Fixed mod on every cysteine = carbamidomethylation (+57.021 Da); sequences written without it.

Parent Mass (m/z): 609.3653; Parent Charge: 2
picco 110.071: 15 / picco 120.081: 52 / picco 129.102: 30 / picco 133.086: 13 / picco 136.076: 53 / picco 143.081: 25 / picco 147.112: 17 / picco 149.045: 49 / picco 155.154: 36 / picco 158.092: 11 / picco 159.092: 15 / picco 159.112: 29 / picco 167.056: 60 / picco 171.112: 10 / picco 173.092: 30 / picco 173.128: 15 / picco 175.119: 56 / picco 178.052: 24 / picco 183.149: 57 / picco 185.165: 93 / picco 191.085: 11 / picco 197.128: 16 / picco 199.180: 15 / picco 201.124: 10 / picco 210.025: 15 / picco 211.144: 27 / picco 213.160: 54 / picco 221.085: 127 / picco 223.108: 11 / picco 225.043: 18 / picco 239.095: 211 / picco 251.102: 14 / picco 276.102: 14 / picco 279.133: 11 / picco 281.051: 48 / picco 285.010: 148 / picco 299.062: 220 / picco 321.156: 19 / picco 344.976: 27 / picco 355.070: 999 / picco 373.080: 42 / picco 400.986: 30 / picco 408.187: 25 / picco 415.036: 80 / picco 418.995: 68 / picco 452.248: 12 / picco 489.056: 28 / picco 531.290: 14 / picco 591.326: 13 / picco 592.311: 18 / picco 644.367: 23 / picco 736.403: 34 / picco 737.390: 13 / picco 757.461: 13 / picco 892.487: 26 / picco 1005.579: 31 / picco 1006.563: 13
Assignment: IVLGVGGGIAAYK
Confidence in the match: good
Modifications: none
Formula: C57H96N14O15
Calculated mass: 1216.7180 Da
Error: -1.6 ppm
Share of listed intensity explained: 11%
Bond coverage: 5 of 12
Observed mass: 1216.716 Da
Residues the ladder does not order: I1-V2, G4-V5, G6-I9, A10-Y12
Fragment assignments: 185.17 = a2; 213.16 = b2; 136.08 = imm(Y); 736.40 = y8; 1005.58 = y11; 129.10 = y1-H2O; 892.49 = y10; 147.11 = y1; 452.25 = y4

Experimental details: The peptides come from proteins digested with trypsin. Instrument: Orbitrap Fusion. Fragments with a clear isotope pattern were recalculated as singly charged ions.